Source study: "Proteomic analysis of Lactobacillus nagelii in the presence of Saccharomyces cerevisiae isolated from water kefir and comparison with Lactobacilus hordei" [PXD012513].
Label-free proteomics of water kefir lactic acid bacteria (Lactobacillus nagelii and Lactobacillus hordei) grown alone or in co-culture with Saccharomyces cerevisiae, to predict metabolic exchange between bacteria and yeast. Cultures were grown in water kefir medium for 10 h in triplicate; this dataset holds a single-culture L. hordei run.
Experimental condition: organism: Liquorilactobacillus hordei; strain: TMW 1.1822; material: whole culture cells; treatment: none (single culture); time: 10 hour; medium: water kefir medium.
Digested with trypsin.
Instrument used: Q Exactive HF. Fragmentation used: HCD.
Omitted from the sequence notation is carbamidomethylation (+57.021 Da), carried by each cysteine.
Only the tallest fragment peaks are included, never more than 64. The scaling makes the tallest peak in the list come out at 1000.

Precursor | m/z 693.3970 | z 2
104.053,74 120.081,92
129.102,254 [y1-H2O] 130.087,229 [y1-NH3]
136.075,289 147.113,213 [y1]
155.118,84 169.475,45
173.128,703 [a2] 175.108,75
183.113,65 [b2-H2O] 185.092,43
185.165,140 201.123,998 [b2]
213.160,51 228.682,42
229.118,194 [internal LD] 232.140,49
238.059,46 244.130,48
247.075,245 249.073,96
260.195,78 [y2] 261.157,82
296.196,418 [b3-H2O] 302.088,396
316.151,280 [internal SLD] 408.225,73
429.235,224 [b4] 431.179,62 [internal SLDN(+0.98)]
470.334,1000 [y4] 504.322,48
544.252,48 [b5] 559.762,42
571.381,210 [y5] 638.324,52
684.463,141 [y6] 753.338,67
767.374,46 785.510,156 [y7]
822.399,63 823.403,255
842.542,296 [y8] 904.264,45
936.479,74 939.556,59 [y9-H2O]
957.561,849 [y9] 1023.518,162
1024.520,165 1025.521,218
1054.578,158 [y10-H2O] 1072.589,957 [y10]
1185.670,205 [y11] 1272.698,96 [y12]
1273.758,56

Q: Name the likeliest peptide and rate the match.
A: {"LSLDN(+0.98)GTLTPLLK": 0.99}

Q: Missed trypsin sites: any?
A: There are none.

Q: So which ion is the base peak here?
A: The peak at m/z 470.334 is assigned to y4, which represents the last 4 residues (PLLK), charge 1+.